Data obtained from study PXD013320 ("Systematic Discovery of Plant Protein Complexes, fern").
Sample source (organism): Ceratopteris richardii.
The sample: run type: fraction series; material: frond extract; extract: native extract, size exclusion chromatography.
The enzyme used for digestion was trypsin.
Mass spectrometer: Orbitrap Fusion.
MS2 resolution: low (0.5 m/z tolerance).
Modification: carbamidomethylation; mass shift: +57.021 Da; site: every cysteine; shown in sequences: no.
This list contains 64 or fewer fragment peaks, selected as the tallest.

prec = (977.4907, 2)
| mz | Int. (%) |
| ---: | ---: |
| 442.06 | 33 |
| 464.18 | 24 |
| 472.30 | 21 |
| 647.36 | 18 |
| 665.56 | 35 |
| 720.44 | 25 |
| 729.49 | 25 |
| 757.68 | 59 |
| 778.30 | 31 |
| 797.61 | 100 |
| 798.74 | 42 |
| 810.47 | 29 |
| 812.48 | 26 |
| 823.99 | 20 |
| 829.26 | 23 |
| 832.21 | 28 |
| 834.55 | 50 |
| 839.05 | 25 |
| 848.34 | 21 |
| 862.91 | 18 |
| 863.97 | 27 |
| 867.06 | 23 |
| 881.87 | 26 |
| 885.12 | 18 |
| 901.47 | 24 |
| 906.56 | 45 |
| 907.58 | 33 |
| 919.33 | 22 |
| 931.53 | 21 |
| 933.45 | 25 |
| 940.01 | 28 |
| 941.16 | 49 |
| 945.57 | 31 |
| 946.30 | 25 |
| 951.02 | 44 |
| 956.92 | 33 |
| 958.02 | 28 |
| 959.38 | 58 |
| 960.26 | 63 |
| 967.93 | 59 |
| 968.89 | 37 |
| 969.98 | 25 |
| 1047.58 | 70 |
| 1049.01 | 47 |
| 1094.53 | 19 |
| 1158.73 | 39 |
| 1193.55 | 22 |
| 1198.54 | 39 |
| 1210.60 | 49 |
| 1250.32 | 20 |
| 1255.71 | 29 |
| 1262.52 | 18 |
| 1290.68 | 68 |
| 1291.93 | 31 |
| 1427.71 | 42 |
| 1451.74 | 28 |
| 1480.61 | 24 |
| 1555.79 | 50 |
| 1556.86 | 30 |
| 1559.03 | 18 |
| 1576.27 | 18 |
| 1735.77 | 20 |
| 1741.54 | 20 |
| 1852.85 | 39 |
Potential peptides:
#1 LVDAQCGYSYPEVLLAR (0.99)
Elemental formula: C87H136N22O27S; Source protein: Tyrosinase copper-binding domain-containing protein (KP509_03G064800, A0A8T2V7L2); Position in protein: 440-456; Organism: Ceratopteris richardii; Residues the ladder does not order: L1-A4, C6-G7, P11-V13, L14-R17
Assignments:
472.30 y4
778.30 y13++
797.61 y7
798.74 y7 isotope
960.26 y8
1047.58 y9
1193.55 y10-NH3
1210.60 y10
1427.71 y12
1555.79 y13
1556.86 y13 isotope